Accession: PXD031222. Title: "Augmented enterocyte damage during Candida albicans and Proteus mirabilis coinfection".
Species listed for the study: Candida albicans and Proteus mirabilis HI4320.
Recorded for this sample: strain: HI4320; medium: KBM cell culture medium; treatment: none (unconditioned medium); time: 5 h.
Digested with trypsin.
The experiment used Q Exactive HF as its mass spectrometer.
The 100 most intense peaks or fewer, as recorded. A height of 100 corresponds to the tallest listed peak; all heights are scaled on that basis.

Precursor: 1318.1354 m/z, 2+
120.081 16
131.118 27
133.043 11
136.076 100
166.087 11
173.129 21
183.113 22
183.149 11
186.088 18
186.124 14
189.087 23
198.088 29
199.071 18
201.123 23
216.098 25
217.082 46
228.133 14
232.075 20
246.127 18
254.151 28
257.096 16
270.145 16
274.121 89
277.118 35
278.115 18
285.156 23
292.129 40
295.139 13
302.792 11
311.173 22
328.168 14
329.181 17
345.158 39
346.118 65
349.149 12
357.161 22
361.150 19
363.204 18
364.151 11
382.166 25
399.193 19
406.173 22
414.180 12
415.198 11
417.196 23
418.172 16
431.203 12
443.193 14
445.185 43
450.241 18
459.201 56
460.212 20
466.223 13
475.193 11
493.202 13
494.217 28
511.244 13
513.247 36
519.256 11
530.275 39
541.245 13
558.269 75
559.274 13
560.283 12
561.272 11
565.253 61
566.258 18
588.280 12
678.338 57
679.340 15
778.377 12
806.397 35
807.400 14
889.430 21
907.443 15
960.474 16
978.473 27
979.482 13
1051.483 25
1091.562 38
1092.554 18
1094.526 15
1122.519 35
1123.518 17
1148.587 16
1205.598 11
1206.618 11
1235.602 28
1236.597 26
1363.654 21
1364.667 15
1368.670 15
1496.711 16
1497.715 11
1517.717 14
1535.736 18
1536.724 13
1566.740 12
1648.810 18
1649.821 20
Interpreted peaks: 166.087 [y1], 382.166 [y3], 274.121 [b2], 345.158 [b3], 459.201 [b4], 558.269 [b5], 1051.483 [b9], 1122.519 [b10], 1235.602 [b11], 1363.654 [b12], 1535.736 [b14], 1648.810 [b15], 277.118 [y2-H2O], 364.151 [y3-H2O], 1496.711 [y14-NH3], 541.245 [b5-NH3], 1517.717 [b14-H2O], 246.127 [a2], 530.275 [a5], 1094.526 [a10], 228.133 [int. LGG], 278.115 [int. GGY], 285.156 [int. ANV], 311.173 [int. NVP], 328.168 [int. VPM], 329.181 [int. QSI], 346.118 [int. C[Carbamidomethyl]AN], 349.149 [int. GYQ], 357.161 [int. PMQ], 406.173 [int. GGYQ], 417.196 [int. SISE], 445.185 [int. C[Carbamidomethyl]ANV], 494.217 [int. PMQH], 565.253 [int. PMQHA], 678.338 [int. PMQHAI], 120.081 [Imm-F], 133.043 [Imm-C(cam)], 136.076 [Imm-Y], 559.274 [b5 13C], 566.258 [int. PMQHA 13C], 679.340 [int. PMQHAI 13C], 1123.518 [b10 13C], 1236.597 [b11 13C], 1364.667 [b12 13C], 1497.715 [y14-NH3 13C], 1649.821 [b15 13C]
Rank 1: LC[Carbamidomethyl]ANVPMQHAIQTALGGYQSISEF, probability 99%
Formula: C115H179N31O36S2; Precursor mass error: -0.3 ppm; Intensity explained: 57%; Cleavages seen: 12 of 23; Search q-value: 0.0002; Neutral mass: 2634.256 Da; Specificity: one end was not made by the enzyme; Residues the ladder does not order: L1-C2, P6-H9, T13-A14, G16-I21, S22-E23